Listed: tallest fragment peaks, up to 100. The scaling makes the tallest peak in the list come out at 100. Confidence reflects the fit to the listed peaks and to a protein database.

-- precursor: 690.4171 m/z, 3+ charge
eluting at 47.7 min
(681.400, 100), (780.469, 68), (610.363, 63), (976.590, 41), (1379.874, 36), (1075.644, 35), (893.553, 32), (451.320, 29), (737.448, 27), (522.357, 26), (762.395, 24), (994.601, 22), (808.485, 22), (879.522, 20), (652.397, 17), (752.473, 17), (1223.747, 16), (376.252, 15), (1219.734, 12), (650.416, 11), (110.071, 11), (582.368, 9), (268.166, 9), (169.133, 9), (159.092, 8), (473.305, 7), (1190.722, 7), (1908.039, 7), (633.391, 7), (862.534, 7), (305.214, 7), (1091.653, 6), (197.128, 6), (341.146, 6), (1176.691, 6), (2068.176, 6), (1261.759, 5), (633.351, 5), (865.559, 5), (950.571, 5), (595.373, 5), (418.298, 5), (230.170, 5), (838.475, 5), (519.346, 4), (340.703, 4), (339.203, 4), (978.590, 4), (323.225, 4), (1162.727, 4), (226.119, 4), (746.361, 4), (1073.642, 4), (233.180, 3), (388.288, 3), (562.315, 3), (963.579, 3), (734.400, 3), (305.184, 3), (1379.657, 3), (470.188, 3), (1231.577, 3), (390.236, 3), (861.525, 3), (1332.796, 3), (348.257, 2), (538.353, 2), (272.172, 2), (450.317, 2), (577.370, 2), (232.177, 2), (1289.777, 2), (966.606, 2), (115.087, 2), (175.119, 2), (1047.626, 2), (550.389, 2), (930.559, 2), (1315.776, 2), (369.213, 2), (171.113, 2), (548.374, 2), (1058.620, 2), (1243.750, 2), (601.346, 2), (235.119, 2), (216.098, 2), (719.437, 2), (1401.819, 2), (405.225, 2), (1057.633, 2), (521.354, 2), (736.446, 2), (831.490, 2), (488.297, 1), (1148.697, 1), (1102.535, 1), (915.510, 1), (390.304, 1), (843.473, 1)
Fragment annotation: 110.071 [H immonium], 169.133 [internal PV-CO], 171.113 [internal AV], 197.128 [internal PV], 216.098 [internal SQ], 235.119 [internal PH], 268.166 [internal PVA], 305.214 [intact tag], 339.203 [internal PVAA], 348.257 [a1], 369.213 [internal TPVA], 376.252 [b1], 405.225 [internal PHAV], 451.320 [y1], 473.305 [b2], 522.357 [y2], 582.368 [a3], 610.363 [b3], 633.391 [y3-NH3], 650.416 [y3], 681.400 [b4], 719.437 [y4-H2O], 737.448 [y4], 752.473 [a5], 780.469 [b5], 808.485 [y5], 865.559 [a6], 879.522 [y6], 893.553 [b6], 966.606 [a7], 976.590 [b7-H2O], 978.590 [y7], 994.601 [b7], 1057.633 [y8-H2O], 1058.620 [y8-NH3], 1073.642 [b8-H2O], 1075.644 [y8], 1091.653 [b8], 1162.727 [a9], 1176.691 [y9], 1190.722 [b9], 1243.750 [b10-H2O], 1261.759 [b10], 1289.777 [y10], 1332.796 [b11], 1401.819 [b12-H2O]
Putative peptide: (tmtpro)-APHAVLTPVAASQAK(tmtpro)
Confidence: secure
Formula: C81[13C]14H159N21[15N]4O25 | Theoretical neutral mass: 2068.2290 Da | Error: +0.2 ppm | Intensity explained: 72% | Cleavages seen: 14 of 14 | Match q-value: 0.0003 | From protein: Nucleoporin 214 (Nup214, D4ACK1) | Location: 1219-1233 | Observed mass: 2068.229 Da | Order not fixed by the main ion series: none

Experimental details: Sample: Rattus norvegicus. Sample conditions: material: hippocampus; time: aged (70 weeks old at start); tmt mix: ethanol gavage and water gavage rats; fraction: 13. enzyme=trypsin. Recorded on Q Exactive HF.